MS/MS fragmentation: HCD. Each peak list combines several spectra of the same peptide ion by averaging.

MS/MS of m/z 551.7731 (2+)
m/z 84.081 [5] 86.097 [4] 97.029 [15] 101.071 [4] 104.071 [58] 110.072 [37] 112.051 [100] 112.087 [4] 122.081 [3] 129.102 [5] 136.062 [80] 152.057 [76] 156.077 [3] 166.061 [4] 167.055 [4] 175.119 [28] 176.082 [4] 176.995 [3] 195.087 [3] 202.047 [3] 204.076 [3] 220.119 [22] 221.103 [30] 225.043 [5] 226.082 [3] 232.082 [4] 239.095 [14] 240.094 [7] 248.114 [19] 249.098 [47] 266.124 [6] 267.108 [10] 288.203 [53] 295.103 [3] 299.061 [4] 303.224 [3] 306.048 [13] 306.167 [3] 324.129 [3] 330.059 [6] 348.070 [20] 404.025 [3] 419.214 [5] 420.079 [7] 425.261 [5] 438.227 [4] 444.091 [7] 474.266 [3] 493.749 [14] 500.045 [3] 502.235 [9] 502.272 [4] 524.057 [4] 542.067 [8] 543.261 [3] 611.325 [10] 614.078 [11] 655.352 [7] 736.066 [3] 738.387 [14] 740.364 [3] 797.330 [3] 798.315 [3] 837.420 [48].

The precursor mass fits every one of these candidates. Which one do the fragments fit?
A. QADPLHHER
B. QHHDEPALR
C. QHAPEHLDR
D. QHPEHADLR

D = QHPEHADLR. Matched fragment ions of the b and y series: 1 for A, 6 for B, 4 for C and 9 for D.

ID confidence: 99%
Fragment matches: 86.097 = immonium L/I | 101.071 = a(1) | 110.072 = immonium H | 112.087 = immonium R-NH3 | 175.119 = y(1) | 248.114 = b(2)-H2O | 249.098 = b(2)-NH3 | 266.124 = b(2) | 288.203 = y(2) | 306.167 = y(5) 2+ | 324.129 = int(HAD) | 419.214 = y(7) 2+ | 474.266 = y(4) | 543.261 = p-NH3 2+ | 611.325 = y(5) | 740.364 = y(6) | 797.330 = b(7)-H2O | 798.315 = b(7)-NH3 | 837.420 = y(7)